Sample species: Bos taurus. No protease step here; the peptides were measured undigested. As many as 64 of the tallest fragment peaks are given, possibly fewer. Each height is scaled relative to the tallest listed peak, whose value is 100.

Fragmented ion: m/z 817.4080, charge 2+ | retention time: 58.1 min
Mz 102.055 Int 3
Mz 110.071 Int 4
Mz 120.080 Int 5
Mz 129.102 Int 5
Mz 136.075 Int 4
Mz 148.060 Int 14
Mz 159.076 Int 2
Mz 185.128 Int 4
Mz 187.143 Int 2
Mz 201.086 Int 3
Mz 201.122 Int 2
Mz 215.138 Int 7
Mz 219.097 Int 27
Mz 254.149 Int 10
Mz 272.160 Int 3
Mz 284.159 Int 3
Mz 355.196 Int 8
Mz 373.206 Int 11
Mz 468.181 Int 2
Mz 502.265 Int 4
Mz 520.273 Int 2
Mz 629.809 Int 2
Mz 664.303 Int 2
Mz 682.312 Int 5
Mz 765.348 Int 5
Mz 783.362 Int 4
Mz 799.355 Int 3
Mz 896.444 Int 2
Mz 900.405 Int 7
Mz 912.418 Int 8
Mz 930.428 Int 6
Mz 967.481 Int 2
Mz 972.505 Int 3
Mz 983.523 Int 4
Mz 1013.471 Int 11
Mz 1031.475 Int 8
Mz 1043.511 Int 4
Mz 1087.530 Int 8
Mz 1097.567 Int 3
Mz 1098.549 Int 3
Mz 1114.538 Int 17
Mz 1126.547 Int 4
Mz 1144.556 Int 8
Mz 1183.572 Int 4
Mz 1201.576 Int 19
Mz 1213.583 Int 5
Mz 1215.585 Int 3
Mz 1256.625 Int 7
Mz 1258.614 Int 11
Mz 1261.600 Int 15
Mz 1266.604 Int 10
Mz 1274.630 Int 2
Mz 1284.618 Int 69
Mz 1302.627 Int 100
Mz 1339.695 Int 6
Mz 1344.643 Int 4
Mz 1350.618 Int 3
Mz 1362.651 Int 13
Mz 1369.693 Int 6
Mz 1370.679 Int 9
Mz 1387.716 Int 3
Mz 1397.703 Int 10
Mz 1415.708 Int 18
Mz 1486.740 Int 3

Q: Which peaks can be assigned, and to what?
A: y1 +E 148.060; y2 +A 219.097; y7 799.355; y8 +T 900.405; y9 +L 1013.471; y10 +T 1114.538; y11 +F 1261.600; y12 +T 1362.651; b2 +AS 159.076; b3 +L 272.160; b4 +T 373.206; b5 +F 520.273; b9 972.505; b10 +D 1087.530; b11 +N 1201.576; b12 +T 1302.627; b13 +I 1415.708; b14 +A 1486.740; y2-H2O 201.086; y12-H2O 1344.643; b3-H2O 254.149; b4-H2O 355.196; b5-H2O 502.265; b11-H2O 1183.572; b12-H2O 1284.618; b13-H2O 1397.703; a12 1274.630; a13 1387.716; internal IA 185.128; internal LT-CO 187.143; internal SL 201.122; internal LT 215.138; internal THDN 468.181; E immonium 102.055; H immonium 110.071; F immonium 120.080

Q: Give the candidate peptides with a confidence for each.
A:
#1 ASLTFTLTHDNTIAE, confident

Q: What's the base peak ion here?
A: Assignment for m/z 1302.627: b12, i.e. the first 12 residues (ASLTFTLTHDNT), charge 1+.

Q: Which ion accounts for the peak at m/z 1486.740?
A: At m/z 1486.740 the ion is b14, which denotes the first 14 residues (ASLTFTLTHDNTIA), charge 1+.

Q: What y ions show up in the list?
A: y1, y2, y7, y8, y9, y10, y11 and y12.

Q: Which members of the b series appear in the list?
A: b2, b3, b4, b5, b9, b10, b11, b12, b13 and b14.